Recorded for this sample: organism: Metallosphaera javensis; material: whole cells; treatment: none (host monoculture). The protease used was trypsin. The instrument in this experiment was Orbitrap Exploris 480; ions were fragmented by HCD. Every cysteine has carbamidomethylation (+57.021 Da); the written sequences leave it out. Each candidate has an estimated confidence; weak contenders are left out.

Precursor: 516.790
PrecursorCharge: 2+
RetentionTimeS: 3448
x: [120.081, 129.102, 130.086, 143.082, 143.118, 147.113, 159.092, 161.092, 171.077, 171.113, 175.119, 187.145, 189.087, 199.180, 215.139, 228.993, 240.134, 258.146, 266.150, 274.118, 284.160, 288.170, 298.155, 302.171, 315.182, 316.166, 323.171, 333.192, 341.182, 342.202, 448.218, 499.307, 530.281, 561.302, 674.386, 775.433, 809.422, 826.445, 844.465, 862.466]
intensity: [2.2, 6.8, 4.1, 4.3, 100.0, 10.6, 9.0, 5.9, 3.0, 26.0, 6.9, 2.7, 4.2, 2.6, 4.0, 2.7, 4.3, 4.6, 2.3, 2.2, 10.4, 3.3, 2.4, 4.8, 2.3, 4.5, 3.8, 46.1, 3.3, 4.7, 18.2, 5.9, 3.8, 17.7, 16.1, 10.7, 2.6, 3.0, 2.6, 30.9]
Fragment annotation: {"147.11": "y1 +K", "333.19": "y2 +W", "448.22": "y3 +D", "561.30": "y4 +I", "674.39": "y5 +L", "775.43": "y6 +T", "862.47": "y7 +S", "171.11": "b2 +GL", "258.15": "b3 +S", "129.10": "y1-H2O", "130.09": "y1-NH3", "315.18": "y2-H2O", "316.17": "y2-NH3", "240.13": "b3-H2O", "341.18": "b4-H2O", "143.12": "a2", "161.09": "int(ST-CO)", "171.08": "int(ST-H2O)", "187.15": "int(TL-CO)", "189.09": "int(ST)", "215.14": "int(TL)", "284.16": "int(LST-H2O)", "302.17": "int(LST)", "342.20": "int(LID)", "159.09": "imm. W"}
Putative peptide: GLSTLIDWK (99%)
Monoisotopic mass: 1031.5651 Da
Backbone bonds with an ion: 7 of 8
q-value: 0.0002